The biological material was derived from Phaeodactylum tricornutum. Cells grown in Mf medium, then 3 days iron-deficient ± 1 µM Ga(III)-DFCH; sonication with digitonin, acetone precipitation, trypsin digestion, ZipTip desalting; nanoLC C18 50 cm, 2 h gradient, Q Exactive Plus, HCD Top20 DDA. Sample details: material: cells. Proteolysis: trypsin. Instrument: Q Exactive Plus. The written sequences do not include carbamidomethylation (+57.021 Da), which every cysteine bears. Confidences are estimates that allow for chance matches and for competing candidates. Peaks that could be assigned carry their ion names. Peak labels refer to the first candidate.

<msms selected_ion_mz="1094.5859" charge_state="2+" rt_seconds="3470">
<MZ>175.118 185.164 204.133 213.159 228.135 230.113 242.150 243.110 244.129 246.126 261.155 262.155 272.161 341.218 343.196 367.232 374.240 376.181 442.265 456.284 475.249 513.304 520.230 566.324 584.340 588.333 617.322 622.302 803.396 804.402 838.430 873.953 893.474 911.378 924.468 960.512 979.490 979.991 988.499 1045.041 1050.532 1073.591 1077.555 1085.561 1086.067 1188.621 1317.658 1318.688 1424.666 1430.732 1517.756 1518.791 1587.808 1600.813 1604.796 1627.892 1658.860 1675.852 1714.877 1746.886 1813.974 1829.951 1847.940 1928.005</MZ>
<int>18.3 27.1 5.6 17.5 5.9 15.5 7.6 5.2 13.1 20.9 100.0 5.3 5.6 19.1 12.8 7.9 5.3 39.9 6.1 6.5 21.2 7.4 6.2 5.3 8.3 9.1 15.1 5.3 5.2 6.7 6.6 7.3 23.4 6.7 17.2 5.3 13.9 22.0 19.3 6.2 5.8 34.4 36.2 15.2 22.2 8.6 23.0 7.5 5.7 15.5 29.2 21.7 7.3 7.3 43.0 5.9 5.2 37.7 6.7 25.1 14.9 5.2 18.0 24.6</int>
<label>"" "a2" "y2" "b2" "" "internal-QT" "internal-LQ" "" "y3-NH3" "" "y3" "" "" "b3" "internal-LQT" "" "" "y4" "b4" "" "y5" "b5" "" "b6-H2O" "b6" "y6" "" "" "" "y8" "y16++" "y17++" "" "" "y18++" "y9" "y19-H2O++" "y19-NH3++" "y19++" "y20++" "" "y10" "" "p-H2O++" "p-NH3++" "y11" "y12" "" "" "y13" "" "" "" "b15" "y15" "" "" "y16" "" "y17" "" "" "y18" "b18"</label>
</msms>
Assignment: VLQTAASSIEDLRSEIVDGGK, 90%
Chemical formula: C92H158N26O35 | Cleavages seen: 17 of 20 | Source protein: Uncharacterized protein (PTTT1_LOCUS23525, A0A8J9X434) | Protein positions: 58-78 | Protein's organism: Phaeodactylum tricornutum | Order not fixed by the main ion series: S14-E15, G20-K21